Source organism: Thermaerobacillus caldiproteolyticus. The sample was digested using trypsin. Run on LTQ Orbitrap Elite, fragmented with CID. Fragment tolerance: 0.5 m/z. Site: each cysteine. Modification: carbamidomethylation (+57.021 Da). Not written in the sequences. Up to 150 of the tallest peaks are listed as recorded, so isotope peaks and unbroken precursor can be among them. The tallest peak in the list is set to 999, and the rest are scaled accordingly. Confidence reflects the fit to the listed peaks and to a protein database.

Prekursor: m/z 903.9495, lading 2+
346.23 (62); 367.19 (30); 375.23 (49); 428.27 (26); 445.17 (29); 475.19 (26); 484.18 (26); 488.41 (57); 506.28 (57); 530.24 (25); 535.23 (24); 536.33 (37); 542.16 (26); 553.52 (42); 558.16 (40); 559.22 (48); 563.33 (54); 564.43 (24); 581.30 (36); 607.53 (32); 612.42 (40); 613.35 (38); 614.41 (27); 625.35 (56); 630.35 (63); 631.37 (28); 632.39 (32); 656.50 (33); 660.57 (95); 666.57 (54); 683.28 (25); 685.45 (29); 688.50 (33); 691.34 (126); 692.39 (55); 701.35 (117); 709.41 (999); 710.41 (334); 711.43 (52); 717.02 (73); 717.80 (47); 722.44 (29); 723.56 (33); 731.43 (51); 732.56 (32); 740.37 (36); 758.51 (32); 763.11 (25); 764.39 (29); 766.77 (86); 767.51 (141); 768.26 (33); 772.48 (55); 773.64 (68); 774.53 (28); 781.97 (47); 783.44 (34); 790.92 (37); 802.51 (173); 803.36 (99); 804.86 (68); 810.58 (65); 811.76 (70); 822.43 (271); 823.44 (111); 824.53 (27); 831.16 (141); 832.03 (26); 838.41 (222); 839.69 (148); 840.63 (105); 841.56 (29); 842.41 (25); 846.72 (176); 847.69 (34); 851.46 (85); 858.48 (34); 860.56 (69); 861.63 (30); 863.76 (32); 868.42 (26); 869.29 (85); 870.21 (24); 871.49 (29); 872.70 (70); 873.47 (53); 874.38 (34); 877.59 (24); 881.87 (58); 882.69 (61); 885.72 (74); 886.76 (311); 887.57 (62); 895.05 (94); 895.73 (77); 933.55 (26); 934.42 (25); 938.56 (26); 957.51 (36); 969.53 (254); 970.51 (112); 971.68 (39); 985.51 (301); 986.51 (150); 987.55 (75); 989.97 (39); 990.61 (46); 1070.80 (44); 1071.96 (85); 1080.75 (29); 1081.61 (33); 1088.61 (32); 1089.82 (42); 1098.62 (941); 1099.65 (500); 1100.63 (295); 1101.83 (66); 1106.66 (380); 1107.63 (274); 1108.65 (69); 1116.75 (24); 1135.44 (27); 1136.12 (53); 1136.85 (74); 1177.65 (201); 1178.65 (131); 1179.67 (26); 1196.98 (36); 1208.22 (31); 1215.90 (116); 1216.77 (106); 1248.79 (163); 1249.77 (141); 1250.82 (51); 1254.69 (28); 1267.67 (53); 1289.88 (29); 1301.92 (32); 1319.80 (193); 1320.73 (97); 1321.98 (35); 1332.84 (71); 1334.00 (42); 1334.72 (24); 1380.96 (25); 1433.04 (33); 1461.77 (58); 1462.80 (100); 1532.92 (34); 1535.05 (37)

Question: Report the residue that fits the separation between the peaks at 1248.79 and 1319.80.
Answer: The step is 71.01; alanine (A) has residue mass 71.04 and matches it.

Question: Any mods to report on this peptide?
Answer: Nope.

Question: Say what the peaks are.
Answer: y(4) = 346.23; y(5) +E = 475.19; y(7) +PH = 709.41; y(8) +I = 822.43; y(9) +F = 969.53; y(10) +H = 1106.66; y(11) +A = 1177.65; y(12) +A = 1248.79; y(13) +A = 1319.80; y(13) 2+ = 660.57; y(16) 2+ +MQI = 846.72; b(3) +DMQ = 375.23; b(5) +IA = 559.22; b(6) +A = 630.35; b(7) +A = 701.35; b(8) +H = 838.41; b(9) +F = 985.51; b(10) +I = 1098.62; b(13) +PHE = 1461.77; b(15) 2+ +AA = 802.51; b(16) 2+ +G = 831.16; y(7)-H2O = 691.34; y(10)-H2O = 1088.61; b(7)-H2O = 683.28; b(10)-NH3 = 1081.61; prec-H2O 2+ = 895.05; b(6) isotope = 631.37; y(7) isotope = 710.41; y(8) isotope = 823.44; y(9) isotope = 970.51; b(9) isotope = 986.51; b(10) isotope = 1099.65; y(10) isotope = 1107.63; y(12) isotope = 1249.77; y(13) isotope = 1320.73

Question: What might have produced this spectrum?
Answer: DMQIAAAHFIPHEAAGK 0.99

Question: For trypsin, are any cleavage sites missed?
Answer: The peptide contains none.